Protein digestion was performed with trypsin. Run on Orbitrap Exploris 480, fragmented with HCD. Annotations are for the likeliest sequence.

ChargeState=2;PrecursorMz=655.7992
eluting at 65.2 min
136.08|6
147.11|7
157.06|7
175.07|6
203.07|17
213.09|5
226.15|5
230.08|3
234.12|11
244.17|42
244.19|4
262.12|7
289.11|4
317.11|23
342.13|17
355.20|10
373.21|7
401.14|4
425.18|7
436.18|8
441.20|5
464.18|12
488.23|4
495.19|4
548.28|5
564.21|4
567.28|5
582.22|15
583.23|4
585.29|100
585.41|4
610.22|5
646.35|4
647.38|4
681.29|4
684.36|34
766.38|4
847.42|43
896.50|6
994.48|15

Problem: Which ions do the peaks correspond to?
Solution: imm. Y at 136.08, y1 at 147.11, a2 at 175.07, b2 at 203.07, int(PD) at 213.09, y2-H2O at 226.15, int(DN) at 230.08, int(NF-CO) at 234.12, y2 at 244.17, int(NF) at 262.12, a3 at 289.11, b3 at 317.11, int(PDE) at 342.13, y3-H2O at 355.20, y3 at 373.21, int(NFY) at 425.18, a4 at 436.18, int(VPDE) at 441.20, b4 at 464.18, y4 at 488.23, y5-H2O at 567.28, y5 at 585.29, b5-NH3 at 610.22, y6 at 684.36, y7 at 847.42, y8 at 994.48

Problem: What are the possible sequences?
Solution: SDNFYVPDEPK
P(correct): 0.99

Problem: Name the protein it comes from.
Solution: Large ribosomal subunit protein uL30 (RvY_10818-1, A0A1D1VG27, Ramazzottius varieornatus), residues 108 to 118.